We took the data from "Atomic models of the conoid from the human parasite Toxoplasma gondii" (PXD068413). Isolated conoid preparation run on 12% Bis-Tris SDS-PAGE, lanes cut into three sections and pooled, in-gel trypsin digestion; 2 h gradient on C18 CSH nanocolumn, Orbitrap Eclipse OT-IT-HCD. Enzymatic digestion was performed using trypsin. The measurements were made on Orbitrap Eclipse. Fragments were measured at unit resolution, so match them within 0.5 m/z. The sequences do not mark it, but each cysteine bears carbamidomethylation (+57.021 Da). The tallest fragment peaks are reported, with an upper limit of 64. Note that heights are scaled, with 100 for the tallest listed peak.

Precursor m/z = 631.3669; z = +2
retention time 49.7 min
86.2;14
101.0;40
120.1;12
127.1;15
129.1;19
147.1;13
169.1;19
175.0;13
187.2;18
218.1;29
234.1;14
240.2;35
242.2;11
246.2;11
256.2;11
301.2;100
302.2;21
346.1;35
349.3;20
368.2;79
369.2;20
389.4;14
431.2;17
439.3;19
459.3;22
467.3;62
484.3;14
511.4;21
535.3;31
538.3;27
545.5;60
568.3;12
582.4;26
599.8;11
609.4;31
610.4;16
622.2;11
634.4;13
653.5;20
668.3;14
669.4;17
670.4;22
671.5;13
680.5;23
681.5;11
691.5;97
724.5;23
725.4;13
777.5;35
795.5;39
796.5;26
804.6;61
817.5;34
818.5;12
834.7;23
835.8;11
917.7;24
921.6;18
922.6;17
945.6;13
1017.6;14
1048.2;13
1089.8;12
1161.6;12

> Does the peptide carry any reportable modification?
No modification to report.

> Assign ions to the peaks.
175.0: y1
484.3: y4
680.5: y6
777.5: y7
389.4: y7++
834.7: y8
921.6: y9
1089.8: y11
545.5: y11++
582.4: b7
242.2: a3
467.3: b6-H2O or y4-NH3
86.2: L/I immonium
681.5: y6 iso1
835.8: y8 iso1

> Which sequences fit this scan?
ATPASGPPVPVLR [99%]

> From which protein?
Uncharacterized protein (TGME49_203780, S8GE26), residues 366 to 378.

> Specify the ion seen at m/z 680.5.
Peak at m/z 680.5, assigned y6: the last 6 residues (PVPVLR), charge 1+.